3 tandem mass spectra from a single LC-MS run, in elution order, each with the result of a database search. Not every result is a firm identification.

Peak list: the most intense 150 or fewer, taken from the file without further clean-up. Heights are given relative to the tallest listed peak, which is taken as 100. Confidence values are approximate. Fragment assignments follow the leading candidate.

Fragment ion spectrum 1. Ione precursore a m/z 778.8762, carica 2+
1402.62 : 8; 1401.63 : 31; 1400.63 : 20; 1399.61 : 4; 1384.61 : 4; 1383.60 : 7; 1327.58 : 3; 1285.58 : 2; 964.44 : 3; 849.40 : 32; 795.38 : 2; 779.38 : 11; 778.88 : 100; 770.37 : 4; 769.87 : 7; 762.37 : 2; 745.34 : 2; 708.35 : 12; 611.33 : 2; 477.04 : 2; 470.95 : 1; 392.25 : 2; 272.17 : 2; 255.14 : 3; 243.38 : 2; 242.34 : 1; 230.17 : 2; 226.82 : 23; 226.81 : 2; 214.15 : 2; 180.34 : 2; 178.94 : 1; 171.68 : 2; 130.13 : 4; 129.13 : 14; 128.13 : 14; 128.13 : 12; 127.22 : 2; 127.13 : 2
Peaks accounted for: y2 272.17, y7 762.37, y8 849.40, y9 964.44, b1 392.25, b4 708.35, b5 795.38, b10 1285.58, y2-NH3 255.14, y7-NH3 745.34, parent-H2O++ 769.87, parent++ 778.88, reporter ion 127.13, reporter ion 128.13, reporter ion 128.13, reporter ion 129.13, reporter ion 130.13, parent-H2O++ 13C 770.37, parent++ 13C 779.38
First choice: (tmtpro)-SNSN(deam)SSSTSQPR
P(correct): 0.85
Other contenders: nothing close
Mods: a TMTpro tag on the N-terminus and deamidation on N4
Intensity explained: 66%
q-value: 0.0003

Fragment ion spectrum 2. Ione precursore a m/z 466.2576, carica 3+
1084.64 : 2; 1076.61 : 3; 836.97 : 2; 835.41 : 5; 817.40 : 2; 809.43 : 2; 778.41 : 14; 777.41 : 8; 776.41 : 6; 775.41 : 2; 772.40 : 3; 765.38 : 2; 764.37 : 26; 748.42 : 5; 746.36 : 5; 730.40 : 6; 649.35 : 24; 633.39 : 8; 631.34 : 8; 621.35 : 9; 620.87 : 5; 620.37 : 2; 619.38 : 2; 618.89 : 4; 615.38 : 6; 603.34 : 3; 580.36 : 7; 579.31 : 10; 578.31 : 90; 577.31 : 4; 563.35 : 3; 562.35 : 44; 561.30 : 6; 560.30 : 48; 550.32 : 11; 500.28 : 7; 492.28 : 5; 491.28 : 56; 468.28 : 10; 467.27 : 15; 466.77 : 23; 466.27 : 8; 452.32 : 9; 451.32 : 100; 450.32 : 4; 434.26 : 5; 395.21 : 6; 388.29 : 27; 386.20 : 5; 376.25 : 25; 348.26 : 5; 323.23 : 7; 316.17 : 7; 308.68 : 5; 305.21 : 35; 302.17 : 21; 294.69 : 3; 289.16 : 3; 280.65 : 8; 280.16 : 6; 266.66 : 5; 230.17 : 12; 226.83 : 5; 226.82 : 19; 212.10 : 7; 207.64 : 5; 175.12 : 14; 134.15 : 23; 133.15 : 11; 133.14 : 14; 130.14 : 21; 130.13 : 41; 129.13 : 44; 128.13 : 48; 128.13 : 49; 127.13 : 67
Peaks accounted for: none
First choice: no peptide assigned

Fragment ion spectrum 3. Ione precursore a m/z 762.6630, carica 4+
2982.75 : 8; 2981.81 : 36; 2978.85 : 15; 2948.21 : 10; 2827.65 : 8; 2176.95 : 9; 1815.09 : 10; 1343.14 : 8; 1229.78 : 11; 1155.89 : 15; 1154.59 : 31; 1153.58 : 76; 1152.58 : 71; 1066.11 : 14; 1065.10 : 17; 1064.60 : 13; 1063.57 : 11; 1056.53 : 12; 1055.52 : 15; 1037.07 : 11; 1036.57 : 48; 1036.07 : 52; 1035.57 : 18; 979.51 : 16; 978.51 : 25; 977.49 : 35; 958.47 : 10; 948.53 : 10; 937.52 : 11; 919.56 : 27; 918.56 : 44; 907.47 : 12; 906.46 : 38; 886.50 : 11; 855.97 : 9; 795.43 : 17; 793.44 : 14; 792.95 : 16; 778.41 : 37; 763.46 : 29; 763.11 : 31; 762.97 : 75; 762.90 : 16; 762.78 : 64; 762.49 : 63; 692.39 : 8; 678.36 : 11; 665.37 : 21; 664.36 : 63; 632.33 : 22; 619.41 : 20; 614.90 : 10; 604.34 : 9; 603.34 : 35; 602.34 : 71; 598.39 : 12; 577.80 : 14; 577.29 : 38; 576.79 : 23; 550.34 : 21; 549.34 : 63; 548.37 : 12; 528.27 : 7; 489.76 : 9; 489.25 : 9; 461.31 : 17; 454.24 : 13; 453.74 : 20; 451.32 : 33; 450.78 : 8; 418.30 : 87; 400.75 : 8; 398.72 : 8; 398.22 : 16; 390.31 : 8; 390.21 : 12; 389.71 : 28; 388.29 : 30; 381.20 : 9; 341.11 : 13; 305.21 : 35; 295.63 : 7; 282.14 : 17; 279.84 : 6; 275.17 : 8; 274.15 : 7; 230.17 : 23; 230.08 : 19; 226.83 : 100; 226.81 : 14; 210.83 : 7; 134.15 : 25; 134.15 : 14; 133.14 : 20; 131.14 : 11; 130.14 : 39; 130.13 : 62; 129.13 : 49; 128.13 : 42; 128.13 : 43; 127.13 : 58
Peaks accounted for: y5 602.34, y9 958.47, y10 1055.52, y10++ 528.27, y11 1152.58, y11++ 576.79, y12++ 792.95, y17++ 1035.57, b1 418.30, b2 549.34, b3 664.36, b4 778.41, b5 906.46, b6 977.49, b14-H2O++ 1036.07, a1 390.31, int DN 230.08, int PPS 282.14, int SVK(tmtpro) 619.41, int PTTSVK(tmtpro) 918.56, whole tag 305.21, reporter ion 127.13, reporter ion 128.13, reporter ion 128.13, reporter ion 129.13, reporter ion 130.13, reporter ion 130.14, reporter ion 131.14, reporter ion 133.14, reporter ion 134.15, reporter ion 134.15, b2 13C 550.34, y11++ 13C 577.29, y11++ 13C2 577.80, y5 13C 603.34, y5 13C2 604.34, b3 13C 665.37, y12++ 13C 793.44, b5 13C 907.47, int PTTSVK(tmtpro) 13C 919.56, b14-H2O++ 13C 1036.57, b14-H2O++ 13C2 1037.07, y10 13C 1056.53, y11 13C 1153.58, y11 13C2 1154.59
First choice: (tmtpro)-LMDNQAPTTSVK(tmtpro)PPSGPN(deam)GAWLR as its M+1 isotope
P(correct): 0.90
Other contenders: nothing close
Mods: a TMTpro tag on the N-terminus, a TMTpro tag on K12 and deamidation on N18
Intensity explained: 59%

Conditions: The enzyme used for digestion was trypsin. Mass spectrometer: Orbitrap Fusion Lumos.